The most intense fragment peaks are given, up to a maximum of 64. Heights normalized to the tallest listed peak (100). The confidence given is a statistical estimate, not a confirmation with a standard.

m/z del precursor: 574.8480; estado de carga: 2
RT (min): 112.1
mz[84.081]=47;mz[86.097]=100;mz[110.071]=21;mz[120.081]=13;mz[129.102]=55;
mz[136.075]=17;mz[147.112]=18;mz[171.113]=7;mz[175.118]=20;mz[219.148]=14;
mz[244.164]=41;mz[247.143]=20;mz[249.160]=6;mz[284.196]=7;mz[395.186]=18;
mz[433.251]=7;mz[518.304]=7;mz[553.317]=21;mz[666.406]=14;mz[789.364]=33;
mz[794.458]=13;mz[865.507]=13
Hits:
1. LGLAQLHQLR, probability 99%
Molecular formula: C51H89N17O13
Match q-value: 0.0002
From protein: ATP-dependent DNA helicase RecG (recG, Q88C73)
Taxon: Pseudomonas putida
Fragment ions: L/I immonium (86.097); y4 (553.317); H immonium (110.071); y1 (175.118); y5 (666.406); y6 (794.458); y7 (865.507); y7++ (433.251); y9++ (518.304); b2 (171.113); b3 (284.196)

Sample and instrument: Origin (species): Pseudomonas putida KT2440. Experimental condition: strain: PaW85 (KT2440 isogenic); material: whole cells; genotype: wild type; medium: M9 glucose + casamino acids; time: mid-log phase. Proteolysis was carried out with trypsin. The mass spectrometer was LTQ Orbitrap XL.